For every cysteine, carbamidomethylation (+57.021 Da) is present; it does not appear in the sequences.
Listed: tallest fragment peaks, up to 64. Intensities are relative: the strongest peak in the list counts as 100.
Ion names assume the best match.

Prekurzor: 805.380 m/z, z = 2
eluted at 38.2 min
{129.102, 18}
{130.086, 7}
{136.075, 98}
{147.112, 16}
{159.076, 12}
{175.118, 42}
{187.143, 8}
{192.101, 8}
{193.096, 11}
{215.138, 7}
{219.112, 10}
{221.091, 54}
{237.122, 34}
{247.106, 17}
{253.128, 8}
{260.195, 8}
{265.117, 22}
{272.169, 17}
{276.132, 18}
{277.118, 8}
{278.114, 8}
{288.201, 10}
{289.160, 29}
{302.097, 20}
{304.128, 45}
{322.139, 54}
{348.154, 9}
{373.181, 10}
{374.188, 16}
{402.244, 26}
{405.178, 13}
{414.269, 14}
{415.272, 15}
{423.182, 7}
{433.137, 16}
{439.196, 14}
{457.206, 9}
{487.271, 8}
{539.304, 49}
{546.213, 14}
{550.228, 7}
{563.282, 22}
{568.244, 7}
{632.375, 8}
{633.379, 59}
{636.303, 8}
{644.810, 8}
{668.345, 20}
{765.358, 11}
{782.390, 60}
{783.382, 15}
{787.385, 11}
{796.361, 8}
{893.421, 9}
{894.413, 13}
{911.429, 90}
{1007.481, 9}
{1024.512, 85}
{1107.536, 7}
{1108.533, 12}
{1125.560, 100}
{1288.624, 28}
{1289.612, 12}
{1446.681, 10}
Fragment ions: 175.118: y1 +R; 289.160: y2 +N; 402.244: y3 +L; 539.304: y4 +H; 668.345: y5 +E; 782.390: y6 +N; 911.429: y7 +E; 1024.512: y8 +L; 1125.560: y9 +T; 563.282: y9^2; 1288.624: y10 +Y; 644.810: y10^2; 1446.681: y12 +GT; 221.091: b2 +YG; 322.139: b3 +T; 765.358: y6-NH3; 893.421: y7-H2O; 1007.481: y8-NH3; 1108.533: y9-NH3; 636.303: y10-NH3^2; 304.128: b3-H2O; 193.096: a2; 159.076: int. GT; 187.143: int. TL-CO; 215.138: int. TL; 237.122: int. TY-CO; 247.106: int. TY-H2O; 265.117: int. TY; 136.075: imm Y
Proposed peptides: {"YGTYTLENEHLNR": "99%"}
Theoretical neutral mass: 1608.7532 Da
Share of listed intensity explained: 69%
Cleavages seen: 12 of 12
Order not shown by the fragments: none

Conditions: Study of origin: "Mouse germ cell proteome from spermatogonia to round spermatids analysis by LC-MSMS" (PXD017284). Origin (species): Mus musculus. The sample: material: male germ cells; fraction: fraction 1. Protein digestion was performed with trypsin. The instrument was Q Exactive HF, and the fragmentation method was HCD.